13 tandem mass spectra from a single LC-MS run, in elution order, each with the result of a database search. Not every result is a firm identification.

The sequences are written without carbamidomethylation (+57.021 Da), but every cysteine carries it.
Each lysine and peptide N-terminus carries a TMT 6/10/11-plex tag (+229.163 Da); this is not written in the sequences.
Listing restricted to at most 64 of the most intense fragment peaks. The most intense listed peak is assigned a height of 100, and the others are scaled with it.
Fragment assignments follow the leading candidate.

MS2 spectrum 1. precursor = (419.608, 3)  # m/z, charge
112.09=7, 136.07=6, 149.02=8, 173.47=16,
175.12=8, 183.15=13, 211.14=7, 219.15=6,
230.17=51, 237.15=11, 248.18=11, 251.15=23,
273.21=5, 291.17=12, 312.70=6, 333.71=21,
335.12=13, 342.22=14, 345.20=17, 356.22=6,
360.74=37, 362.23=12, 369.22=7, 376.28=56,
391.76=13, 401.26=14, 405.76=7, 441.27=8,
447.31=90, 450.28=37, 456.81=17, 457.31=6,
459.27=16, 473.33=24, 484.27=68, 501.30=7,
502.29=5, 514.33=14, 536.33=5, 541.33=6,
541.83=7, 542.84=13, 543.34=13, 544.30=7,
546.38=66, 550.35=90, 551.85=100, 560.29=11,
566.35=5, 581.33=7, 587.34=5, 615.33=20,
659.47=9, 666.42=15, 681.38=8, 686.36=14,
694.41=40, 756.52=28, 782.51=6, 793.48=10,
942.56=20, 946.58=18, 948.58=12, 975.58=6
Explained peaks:
  376.28 y1
  447.31 y2
  546.38 y3
  659.47 y4
  756.52 y5
  456.81 y6 2+
  345.20 b1
  501.30 b2
  251.15 b2 2+
  356.22 b4 2+
  405.76 b5 2+
  441.27 b6 2+
  484.27 b2-NH3
  581.33 b3-NH3
  291.17 b3-NH3 2+
  694.41 b4-NH3
  793.48 b5-NH3
  112.09 imm. R-NH3
  230.17 tag ion
Candidate sequences:
#1 DRPIVAK (99%)
Molecular formula: C51[13C]8H103N13[15N]2O14

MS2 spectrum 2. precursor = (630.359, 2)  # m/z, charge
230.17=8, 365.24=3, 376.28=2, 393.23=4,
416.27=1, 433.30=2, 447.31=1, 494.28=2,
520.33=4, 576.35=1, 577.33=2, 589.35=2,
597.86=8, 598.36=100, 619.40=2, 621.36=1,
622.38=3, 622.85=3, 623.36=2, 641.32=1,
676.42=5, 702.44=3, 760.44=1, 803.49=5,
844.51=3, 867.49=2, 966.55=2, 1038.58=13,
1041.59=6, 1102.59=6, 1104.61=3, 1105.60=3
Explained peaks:
  376.28 y1
  433.30 y2
  520.33 y3
  619.40 y4
  393.23 b1
  494.28 b2
  641.32 b3
  416.27 y2-NH3
  702.44 y5-CH4SO
  803.49 y6-CH4SO
  365.24 a1
  598.36 parent-CH4SO 2+
  621.36 parent-H2O 2+
  230.17 tag ion
Candidate sequences:
#1 YTM(+15.99)VSGK (90%)
Molecular formula: C50[13C]8H96N10[15N]2O16S; Species: Chlamydomonas reinhardtii

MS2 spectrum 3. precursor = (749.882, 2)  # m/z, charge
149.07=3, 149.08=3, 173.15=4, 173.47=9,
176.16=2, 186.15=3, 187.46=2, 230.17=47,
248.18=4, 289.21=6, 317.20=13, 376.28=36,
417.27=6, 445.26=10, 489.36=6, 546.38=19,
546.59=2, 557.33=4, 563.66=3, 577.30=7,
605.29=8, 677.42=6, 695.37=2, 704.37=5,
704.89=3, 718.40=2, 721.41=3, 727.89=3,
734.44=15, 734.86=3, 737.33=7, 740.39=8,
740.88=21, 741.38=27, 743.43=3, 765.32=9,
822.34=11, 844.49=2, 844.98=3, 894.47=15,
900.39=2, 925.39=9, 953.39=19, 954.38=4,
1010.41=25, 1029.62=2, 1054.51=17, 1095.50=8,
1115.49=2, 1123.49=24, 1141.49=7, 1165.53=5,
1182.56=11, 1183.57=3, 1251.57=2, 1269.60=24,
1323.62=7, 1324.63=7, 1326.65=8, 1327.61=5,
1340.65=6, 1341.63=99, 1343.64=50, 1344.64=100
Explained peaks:
  376.28 y1
  489.36 y2
  546.38 y3
  677.42 y4
  734.44 y5
  894.47 y6
  1054.51 y7
  1182.56 y8
  317.20 b1
  445.26 b2
  605.29 b3
  765.32 b4
  822.34 b5
  953.39 b6
  1010.41 b7
  1123.49 b8
  1165.53 y8-NH3
  289.21 a1
  417.27 a2
  577.30 a3
  737.33 a4
  925.39 a6
  1095.50 a8
  740.88 parent-H2O 2+
  741.38 parent-NH3 2+
  230.17 tag ion
Candidate sequences:
#1 SQCCGMGIK (99%)
Molecular formula: C55[13C]8H109N15[15N]2O18S3; Species: Chlamydomonas reinhardtii

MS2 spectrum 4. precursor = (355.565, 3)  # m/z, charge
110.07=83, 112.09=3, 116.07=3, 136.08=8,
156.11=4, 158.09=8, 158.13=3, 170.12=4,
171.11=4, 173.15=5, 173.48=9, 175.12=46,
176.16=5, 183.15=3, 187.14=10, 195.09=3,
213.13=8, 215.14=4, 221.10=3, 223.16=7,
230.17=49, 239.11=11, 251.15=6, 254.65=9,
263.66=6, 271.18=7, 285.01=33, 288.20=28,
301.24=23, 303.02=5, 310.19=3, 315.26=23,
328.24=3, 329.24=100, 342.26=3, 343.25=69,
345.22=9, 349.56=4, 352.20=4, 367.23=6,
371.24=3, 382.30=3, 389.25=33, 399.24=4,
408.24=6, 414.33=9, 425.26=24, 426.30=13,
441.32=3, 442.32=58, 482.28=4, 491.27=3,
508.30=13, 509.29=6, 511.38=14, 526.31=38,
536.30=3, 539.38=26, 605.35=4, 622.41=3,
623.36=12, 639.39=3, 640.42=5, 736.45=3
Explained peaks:
  175.12 y1
  288.20 y2
  425.26 y3
  213.13 y3 2+
  526.31 y4
  263.66 y4 2+
  623.36 y5
  343.25 b1
  442.32 b2
  539.38 b3
  158.09 y1-NH3
  271.18 y2-NH3
  408.24 y3-NH3
  508.30 y4-H2O
  254.65 y4-H2O 2+
  605.35 y5-H2O
  622.41 b4-H2O
  315.26 a1
  414.33 a2
  511.38 a3
  349.56 parent-H2O 3+
  221.10 internal TH-H2O
  223.16 internal HI-CO
  239.11 internal TH
  251.15 internal HI
  352.20 internal THI
  110.07 imm. H
  112.09 imm. R-NH3
  230.17 tag ion
Candidate sequences:
#1 LVPTHIR (99%)
Molecular formula: C46[13C]4H86N13[15N]O11; Species: Chlamydomonas reinhardtii

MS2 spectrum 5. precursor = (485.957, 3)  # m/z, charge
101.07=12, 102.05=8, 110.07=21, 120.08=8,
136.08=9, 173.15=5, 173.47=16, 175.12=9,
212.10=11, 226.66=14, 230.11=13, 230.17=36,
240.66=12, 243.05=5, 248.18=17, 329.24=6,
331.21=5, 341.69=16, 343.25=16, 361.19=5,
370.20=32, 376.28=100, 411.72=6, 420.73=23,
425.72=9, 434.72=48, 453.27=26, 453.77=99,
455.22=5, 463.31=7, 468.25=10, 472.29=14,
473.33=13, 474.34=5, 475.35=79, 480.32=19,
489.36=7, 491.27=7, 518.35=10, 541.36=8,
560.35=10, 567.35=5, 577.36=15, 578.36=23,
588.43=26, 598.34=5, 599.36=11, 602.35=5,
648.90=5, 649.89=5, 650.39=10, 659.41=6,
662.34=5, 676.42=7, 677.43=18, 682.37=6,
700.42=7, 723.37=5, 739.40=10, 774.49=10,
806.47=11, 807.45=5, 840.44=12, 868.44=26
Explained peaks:
  376.28 y1
  475.35 y2
  588.43 y3
  774.49 y5
  343.25 b1
  480.32 b2
  240.66 b2 2+
  567.35 b3
  682.37 b4
  341.69 b4 2+
  739.40 b5
  370.20 b5 2+
  868.44 b6
  434.72 b6 2+
  491.27 b7 2+
  361.19 b5-H2O 2+
  425.72 b6-H2O 2+
  840.44 a6
  102.05 imm. E
  110.07 imm. H
  230.17 tag ion
Candidate sequences:
#1 LHSDGELVK (99%)
Molecular formula: C59[13C]8H112N14[15N]2O19; Species: Chlamydomonas reinhardtii

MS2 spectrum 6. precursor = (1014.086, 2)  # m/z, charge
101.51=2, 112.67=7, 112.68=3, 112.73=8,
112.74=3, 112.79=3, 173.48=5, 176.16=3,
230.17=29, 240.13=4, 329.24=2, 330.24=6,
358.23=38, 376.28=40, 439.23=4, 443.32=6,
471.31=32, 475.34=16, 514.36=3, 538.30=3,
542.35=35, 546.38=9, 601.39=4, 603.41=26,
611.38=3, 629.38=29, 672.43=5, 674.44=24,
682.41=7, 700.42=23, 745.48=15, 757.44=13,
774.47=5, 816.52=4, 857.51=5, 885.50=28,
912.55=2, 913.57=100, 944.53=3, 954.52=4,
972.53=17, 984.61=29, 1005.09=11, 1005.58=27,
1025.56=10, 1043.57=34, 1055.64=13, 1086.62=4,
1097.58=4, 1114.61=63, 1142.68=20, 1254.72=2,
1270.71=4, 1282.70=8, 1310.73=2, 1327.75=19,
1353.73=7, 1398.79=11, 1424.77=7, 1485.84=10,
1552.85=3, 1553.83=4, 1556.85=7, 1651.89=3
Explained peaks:
  376.28 y1
  475.34 y2
  546.38 y3
  603.41 y4
  674.44 y5
  745.48 y6
  816.52 y7
  913.57 y8
  984.61 y9
  1055.64 y10
  1142.68 y11
  1327.75 y13
  1398.79 y14
  1485.84 y15
  1556.85 y16
  358.23 b1
  471.31 b2
  542.35 b3
  629.38 b4
  700.42 b5
  757.44 b6
  885.50 b7
  972.53 b8
  1043.57 b9
  1114.61 b10
  1282.70 b12
  1353.73 b13
  1424.77 b14
  1552.85 b16
  1651.89 b17
  1310.73 y13-NH3
  611.38 b4-H2O
  682.41 b5-H2O
  954.52 b8-H2O
  1025.56 b9-H2O
  1097.58 b10-NH3
  330.24 a1
  443.32 a2
  514.36 a3
  601.39 a4
  672.43 a5
  857.51 a7
  944.53 a8
  1086.62 a10
  1005.09 parent-H2O 2+
  1005.58 parent-NH3 2+
  240.13 internal AAP
  439.23 internal PAAAGA
  230.17 tag ion
Candidate sequences:
#1 QLASAGQSAAPAAAGAVK (99%)
Molecular formula: C82[13C]8H153N23[15N]2O27; Species: Chlamydomonas reinhardtii

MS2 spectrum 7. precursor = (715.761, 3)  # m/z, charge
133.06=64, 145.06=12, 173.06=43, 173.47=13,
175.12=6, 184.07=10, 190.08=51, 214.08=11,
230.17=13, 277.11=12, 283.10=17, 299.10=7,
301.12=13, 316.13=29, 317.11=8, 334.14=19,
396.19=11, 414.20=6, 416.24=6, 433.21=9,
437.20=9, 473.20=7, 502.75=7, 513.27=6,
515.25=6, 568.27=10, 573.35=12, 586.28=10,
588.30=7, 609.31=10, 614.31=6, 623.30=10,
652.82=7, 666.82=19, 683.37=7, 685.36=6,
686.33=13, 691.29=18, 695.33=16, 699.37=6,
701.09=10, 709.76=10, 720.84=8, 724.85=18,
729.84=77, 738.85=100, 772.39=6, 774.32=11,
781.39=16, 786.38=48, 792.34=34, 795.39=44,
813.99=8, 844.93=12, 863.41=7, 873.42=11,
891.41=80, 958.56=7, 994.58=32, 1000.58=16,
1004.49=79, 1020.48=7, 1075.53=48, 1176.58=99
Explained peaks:
  175.12 y1
  1000.58 y9
  813.99 y13 2+
  573.35 b7 2+
  709.76 parent-H2O 3+
  230.17 tag ion
Candidate sequences:
#1 TSTPATKPIVQTSSLR (60%)

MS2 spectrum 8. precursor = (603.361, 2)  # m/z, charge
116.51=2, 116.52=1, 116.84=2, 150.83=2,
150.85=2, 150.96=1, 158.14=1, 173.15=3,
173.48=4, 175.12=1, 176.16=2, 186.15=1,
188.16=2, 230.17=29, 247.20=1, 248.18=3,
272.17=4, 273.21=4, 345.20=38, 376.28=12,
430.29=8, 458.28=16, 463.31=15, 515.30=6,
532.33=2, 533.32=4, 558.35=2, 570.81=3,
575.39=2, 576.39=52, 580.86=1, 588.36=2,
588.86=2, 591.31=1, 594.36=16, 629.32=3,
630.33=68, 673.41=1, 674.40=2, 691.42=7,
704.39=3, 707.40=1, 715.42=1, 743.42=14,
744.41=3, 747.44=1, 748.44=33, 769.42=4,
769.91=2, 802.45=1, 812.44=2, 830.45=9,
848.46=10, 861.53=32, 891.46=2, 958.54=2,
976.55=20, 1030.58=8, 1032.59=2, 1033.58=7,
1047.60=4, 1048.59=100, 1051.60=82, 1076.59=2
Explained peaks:
  376.28 y1
  463.31 y2
  576.39 y3
  691.42 y4
  748.44 y5
  861.53 y6
  345.20 b1
  458.28 b2
  515.30 b3
  630.33 b4
  743.42 b5
  830.45 b6
  673.41 y4-H2O
  674.40 y4-NH3
  812.44 b6-H2O
  430.29 a2
  715.42 a5
  802.45 a6
  594.36 parent-H2O 2+
  230.17 tag ion
Candidate sequences:
#1 DIGDLSK (99%)
Molecular formula: C47[13C]8H94N10[15N]2O17; Species: Chlamydomonas reinhardtii

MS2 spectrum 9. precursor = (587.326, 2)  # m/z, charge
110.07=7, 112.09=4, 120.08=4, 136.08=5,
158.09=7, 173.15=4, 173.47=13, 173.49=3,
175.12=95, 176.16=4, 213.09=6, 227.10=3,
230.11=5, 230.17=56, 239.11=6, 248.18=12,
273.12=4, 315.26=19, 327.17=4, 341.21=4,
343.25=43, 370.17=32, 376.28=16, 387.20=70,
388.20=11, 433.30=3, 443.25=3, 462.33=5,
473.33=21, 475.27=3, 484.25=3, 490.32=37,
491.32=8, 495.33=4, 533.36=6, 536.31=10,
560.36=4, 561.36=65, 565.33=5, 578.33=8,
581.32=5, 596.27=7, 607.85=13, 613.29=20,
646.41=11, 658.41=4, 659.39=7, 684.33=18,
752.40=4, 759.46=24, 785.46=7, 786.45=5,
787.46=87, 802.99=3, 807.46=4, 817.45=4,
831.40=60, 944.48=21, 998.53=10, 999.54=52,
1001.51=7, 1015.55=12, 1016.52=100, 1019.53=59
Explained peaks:
  175.12 y1
  387.20 y3
  613.29 y5
  684.33 y6
  831.40 y7
  343.25 b1
  490.32 b2
  561.36 b3
  787.46 b5
  999.54 b7
  158.09 y1-NH3
  273.12 y2-NH3
  370.17 y3-NH3
  596.27 y5-NH3
  315.26 a1
  462.33 a2
  759.46 a5
  578.33 parent-H2O 2+
  213.09 internal PD
  227.10 internal PE
  112.09 imm. R-NH3
  120.08 imm. F
  230.17 tag ion
Candidate sequences:
#1 LFAPEPDR (99%)
Molecular formula: C51[13C]4H85N12[15N]O15; Species: Chlamydomonas reinhardtii

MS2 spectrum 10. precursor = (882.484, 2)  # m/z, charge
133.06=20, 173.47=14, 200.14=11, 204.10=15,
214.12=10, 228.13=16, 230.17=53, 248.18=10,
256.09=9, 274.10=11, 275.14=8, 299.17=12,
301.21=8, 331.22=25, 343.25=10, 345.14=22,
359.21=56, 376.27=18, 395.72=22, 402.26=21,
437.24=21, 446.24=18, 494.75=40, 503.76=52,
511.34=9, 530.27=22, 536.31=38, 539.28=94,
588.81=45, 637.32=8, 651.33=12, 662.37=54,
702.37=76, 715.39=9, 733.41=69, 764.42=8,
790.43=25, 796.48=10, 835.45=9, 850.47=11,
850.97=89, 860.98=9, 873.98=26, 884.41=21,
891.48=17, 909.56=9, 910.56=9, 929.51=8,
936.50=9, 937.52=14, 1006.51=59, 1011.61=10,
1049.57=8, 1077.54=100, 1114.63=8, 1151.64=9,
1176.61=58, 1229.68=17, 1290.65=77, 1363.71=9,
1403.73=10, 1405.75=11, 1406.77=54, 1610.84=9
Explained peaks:
  376.27 y1
  536.31 y2
  651.33 y3
  764.42 y4
  835.45 y5
  936.50 y6
  1049.57 y7
  1405.75 y11
  359.21 b1
  715.39 b5
  929.51 b7
  331.22 a1
  873.98 parent-NH3 2+
  230.17 tag ion
Candidate sequences:
#1 EPGTTLTAIDCK (90%)
Molecular formula: C70[13C]8H132N16[15N]2O25S; Species: Chlamydomonas reinhardtii

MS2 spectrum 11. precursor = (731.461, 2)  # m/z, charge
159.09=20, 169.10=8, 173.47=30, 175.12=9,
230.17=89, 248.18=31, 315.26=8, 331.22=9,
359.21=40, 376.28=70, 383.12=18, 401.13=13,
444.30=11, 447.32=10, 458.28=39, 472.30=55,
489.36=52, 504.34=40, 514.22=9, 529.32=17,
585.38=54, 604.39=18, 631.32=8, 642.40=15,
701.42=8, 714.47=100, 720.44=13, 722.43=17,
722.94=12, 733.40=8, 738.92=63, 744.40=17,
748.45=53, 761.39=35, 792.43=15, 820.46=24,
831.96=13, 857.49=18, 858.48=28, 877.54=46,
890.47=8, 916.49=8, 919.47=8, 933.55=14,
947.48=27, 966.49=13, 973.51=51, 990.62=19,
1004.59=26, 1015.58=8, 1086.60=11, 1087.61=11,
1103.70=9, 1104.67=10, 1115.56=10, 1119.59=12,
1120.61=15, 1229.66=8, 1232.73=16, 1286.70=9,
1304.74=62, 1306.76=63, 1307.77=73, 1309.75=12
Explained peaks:
  376.28 y1
  447.32 y2
  504.34 y3
  714.47 y5
  877.54 y6
  990.62 y7
  1103.70 y8
  359.21 b1
  472.30 b2
  585.38 b3
  748.45 b4
  331.22 a1
  444.30 a2
  722.94 parent-NH3 2+
  230.17 tag ion
Candidate sequences:
#1 EIIYPLGAK (99%)
Molecular formula: C64[13C]8H118N12[15N]2O17; Species: Chlamydomonas reinhardtii

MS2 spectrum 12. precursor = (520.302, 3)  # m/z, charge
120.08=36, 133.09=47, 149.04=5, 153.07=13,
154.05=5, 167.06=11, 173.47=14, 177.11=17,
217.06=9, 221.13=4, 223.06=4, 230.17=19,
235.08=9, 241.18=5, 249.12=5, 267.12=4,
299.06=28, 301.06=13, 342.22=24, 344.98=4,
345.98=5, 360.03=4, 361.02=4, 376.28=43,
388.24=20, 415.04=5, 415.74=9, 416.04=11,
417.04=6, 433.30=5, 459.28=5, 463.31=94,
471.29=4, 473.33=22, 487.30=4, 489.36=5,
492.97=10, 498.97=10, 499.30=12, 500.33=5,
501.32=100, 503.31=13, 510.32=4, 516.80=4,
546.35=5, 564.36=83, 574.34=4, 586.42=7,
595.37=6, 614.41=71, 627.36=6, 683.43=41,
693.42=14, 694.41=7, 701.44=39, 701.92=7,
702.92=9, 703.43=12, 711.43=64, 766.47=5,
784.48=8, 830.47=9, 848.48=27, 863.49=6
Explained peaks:
  376.28 y1
  463.31 y2
  564.36 y3
  711.43 y4
  388.24 b2
  501.32 b3
  614.41 b4
  701.44 b5
  848.48 b6
  546.35 y3-H2O
  693.42 y4-H2O
  683.43 b5-H2O
  784.48 b6-CH4SO
  830.47 b6-H2O
  473.33 a3
  586.42 a4
  498.97 parent-CH4SO 3+
  217.06 internal SM(+15.99)-H2O
  221.13 internal FT-CO
  235.08 internal SM(+15.99)
  249.12 internal FT
  120.08 imm. F
  230.17 tag ion
  499.30 parent-CH4SO 3+ M+1
Candidate sequences:
#1 SALISM(+15.99)FTSK (99%)
Molecular formula: C64[13C]8H121N13[15N]2O20S; Species: Chlamydomonas reinhardtii

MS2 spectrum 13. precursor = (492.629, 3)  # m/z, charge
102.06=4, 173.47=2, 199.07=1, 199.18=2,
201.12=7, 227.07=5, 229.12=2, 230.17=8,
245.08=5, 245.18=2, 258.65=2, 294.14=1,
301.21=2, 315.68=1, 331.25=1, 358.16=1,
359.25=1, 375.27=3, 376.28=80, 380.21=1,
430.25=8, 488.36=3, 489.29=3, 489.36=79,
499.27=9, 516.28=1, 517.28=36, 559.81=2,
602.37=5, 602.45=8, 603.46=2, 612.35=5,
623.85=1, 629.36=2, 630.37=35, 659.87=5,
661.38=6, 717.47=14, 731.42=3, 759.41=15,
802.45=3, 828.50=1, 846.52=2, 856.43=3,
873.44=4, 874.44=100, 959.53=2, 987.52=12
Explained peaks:
  376.28 y1
  489.36 y2
  245.18 y2 2+
  602.45 y3
  717.47 y4
  846.52 y5
  301.21 b1
  430.25 b2
  517.28 b3
  630.37 b4
  759.41 b5
  874.44 b6
  987.52 b7
  359.25 y1-NH3
  828.50 y5-H2O
  499.27 b3-H2O
  612.35 b4-H2O
  856.43 b6-H2O
  731.42 a5
  959.53 a7
  201.12 internal SL
  227.07 internal ED-H2O
  229.12 internal DL
  245.08 internal ED
  358.16 internal LED
  102.06 imm. E
  230.17 tag ion
Candidate sequences:
#1 AESLEDLLK (99%)
Molecular formula: C60[13C]8H116N12[15N]2O21; Species: Chlamydomonas reinhardtii

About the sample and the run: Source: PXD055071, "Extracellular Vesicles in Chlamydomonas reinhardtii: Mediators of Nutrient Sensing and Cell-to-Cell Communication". The origin of the sample is Chlamydomonas reinhardtii. Experimental condition: material: extracellular vesicles from culture medium. Proteolytic enzyme: trypsin. Mass spectrometer: Orbitrap Fusion. Fragmentation method: HCD.